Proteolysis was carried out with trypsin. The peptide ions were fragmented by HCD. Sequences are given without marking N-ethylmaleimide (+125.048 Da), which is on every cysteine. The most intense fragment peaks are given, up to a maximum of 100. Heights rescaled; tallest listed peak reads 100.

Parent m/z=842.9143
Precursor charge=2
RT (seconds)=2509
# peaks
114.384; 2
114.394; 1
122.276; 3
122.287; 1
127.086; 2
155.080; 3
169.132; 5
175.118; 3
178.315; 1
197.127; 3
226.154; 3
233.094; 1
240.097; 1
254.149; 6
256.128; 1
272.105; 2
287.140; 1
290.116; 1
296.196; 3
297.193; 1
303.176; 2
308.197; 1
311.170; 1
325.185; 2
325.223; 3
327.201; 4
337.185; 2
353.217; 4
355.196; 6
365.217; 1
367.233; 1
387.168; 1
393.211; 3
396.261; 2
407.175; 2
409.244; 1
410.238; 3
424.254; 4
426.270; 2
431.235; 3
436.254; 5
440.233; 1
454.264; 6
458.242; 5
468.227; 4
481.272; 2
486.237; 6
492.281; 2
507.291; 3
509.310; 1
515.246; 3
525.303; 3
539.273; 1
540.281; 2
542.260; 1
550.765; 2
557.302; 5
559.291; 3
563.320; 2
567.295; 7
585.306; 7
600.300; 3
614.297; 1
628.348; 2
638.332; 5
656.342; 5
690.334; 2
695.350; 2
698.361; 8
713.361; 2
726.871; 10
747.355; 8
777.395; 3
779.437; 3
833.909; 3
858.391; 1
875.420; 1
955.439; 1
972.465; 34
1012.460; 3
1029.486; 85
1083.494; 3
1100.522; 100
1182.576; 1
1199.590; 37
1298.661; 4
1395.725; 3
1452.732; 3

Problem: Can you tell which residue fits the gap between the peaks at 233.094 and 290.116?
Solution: A gap of 57.022 fits glycine (G), residue mass 57.021.

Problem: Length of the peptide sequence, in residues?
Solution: A total of 16 residues.

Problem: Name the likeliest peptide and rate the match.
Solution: MTGPVVAGPQGMQQQR
Probability correct: 0.99

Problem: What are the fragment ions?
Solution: 175.118 (y1), 303.176 (y2), 431.235 (y3), 559.291 (y4), 690.334 (y5), 747.355 (y6), 875.420 (y7), 972.465 (y8), 1029.486 (y9), 515.246 (y9++), 1100.522 (y10), 550.765 (y10++), 1199.590 (y11), 600.300 (y11++), 1298.661 (y12), 698.361 (y13++), 1452.732 (y14), 726.871 (y14++), 777.395 (y15++), 233.094 (b2), 290.116 (b3), 387.168 (b4), 486.237 (b5), 585.306 (b6), 656.342 (b7), 713.361 (b8), 858.391 (y7-NH3), 955.439 (y8-NH3), 1012.460 (y9-NH3), 1083.494 (y10-NH3), 1182.576 (y11-NH3), 272.105 (b3-H2O), 468.227 (b5-H2O), 567.295 (b6-H2O), 638.332 (b7-H2O), 695.350 (b8-H2O), 458.242 (a5), 628.348 (a7), 833.909 (parent-H2O++), 127.086 (internal-GP-CO), 155.080 (internal-GP), 169.132 (internal-PV-CO), 197.127 (internal-PV), 254.149 (internal-GPV), 256.128 (internal-TGP), 296.196 (internal-PVV), 325.185 (internal-VAGP), 327.201 (internal-VVAG), 353.217 (internal-GPVV), 355.196 (internal-TGPV), 367.233 (internal-PVVA), 424.254 (internal-PVVAG)

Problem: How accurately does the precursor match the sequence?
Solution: A theoretical m/z of 842.9165 puts the error at -2.6 ppm.

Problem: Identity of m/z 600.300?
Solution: m/z 600.300 is due to y11++, that is, the last 11 residues (VAGPQGMQQQR), charge 2+.

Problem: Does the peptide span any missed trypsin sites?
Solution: No missed sites.